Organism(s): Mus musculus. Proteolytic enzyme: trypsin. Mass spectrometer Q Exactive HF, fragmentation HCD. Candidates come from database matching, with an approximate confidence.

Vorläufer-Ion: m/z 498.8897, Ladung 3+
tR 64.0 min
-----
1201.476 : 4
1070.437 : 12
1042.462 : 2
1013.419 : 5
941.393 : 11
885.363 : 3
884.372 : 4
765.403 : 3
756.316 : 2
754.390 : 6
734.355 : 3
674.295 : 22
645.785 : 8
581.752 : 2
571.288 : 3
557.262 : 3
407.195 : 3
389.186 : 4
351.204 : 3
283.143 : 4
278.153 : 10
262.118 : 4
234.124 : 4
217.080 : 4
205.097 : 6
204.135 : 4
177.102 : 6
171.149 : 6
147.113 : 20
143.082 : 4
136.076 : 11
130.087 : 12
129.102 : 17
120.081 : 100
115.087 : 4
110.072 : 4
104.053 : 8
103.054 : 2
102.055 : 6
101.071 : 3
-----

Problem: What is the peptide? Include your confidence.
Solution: FGGAFCRYADEMK, probability 0.99

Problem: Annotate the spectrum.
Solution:
- immonium F, 120.081
- y12 2+, 674.295
- y1, 147.113
- y1-H2O, 129.102
- y1-NH3, 130.087
- immonium Y, 136.076
- y2, 278.153
- immonium M, 104.053
- y11 2+, 645.785
- a2, 177.102
- b2, 205.097
- immonium E, 102.055
- y3-H2O, 389.186
- a3, 234.124
- b3, 262.118
- y3, 407.195
- b8-NH3, 885.363
- y9 2+, 581.752
- y6, 756.316